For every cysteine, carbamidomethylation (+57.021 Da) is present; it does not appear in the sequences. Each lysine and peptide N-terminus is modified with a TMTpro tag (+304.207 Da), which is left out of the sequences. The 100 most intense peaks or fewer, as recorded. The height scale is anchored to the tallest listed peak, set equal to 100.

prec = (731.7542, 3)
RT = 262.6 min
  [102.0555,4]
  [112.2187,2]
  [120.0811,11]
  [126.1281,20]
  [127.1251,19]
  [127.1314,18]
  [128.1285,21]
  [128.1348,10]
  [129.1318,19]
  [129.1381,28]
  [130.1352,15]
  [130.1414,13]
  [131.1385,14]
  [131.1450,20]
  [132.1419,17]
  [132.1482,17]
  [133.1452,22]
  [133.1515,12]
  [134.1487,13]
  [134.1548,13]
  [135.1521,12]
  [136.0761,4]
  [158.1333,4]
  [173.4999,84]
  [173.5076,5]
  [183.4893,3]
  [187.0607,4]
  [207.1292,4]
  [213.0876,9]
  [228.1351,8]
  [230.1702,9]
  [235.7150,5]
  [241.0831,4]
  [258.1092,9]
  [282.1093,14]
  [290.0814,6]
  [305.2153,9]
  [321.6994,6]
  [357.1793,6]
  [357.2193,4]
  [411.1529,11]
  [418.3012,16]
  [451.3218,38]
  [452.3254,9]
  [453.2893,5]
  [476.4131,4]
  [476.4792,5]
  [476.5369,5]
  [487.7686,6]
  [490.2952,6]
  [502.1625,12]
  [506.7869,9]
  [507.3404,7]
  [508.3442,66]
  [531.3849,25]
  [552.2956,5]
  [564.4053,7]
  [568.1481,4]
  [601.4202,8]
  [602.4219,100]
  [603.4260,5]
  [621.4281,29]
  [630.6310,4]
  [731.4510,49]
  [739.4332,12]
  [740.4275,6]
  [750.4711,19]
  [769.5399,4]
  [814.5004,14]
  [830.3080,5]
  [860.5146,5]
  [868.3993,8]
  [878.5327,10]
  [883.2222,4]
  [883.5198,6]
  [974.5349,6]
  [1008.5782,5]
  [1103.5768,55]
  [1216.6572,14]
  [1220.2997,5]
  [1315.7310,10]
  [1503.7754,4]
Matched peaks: 451.3218 -> y1, 508.3442 -> y2, 621.4281 -> y3, 750.4711 -> y4, 878.5327 -> y5, 418.3012 -> b1, 531.3849 -> b2, 602.4219 -> b3, 814.5004 -> b5, 974.5349 -> b6, 1103.5768 -> b7, 1216.6572 -> b8, 1315.7310 -> b9, 860.5146 -> y5-H2O, 213.0876 -> int. PD, 228.1351 -> int. VQ, 258.1092 -> int. QE, 290.0814 -> int. CE, 357.1793 -> int. VQE, 502.1625 -> int. PDCE, 102.0555 -> imm E, 305.2153 -> cleaved tag, 126.1281 -> reporter, 127.1251 -> reporter, 127.1314 -> reporter, 128.1285 -> reporter, 128.1348 -> reporter, 129.1318 -> reporter, 129.1381 -> reporter, 130.1352 -> reporter, 130.1414 -> reporter, 131.1385 -> reporter, 131.1450 -> reporter, 132.1419 -> reporter, 132.1482 -> reporter, 133.1452 -> reporter, 133.1515 -> reporter, 134.1487 -> reporter, 134.1548 -> reporter, 135.1521 -> reporter, 452.3254 -> y1 iso1, 603.4260 -> b3 iso1
Call: LLAPDCEIVQELGK
Match probability: 0.99
PTMs: only the fixed ones
Error: +1.6 ppm
Share of listed intensity explained: 69%
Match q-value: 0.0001
Protein's organism: Mus musculus
Precursor neutral mass: 2192.241 Da
Order taken from the database: P4-D5

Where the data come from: The sample is from Mus musculus. Digestion protease: trypsin. Acquisition details: instrument Orbitrap Fusion, fragmentation HCD.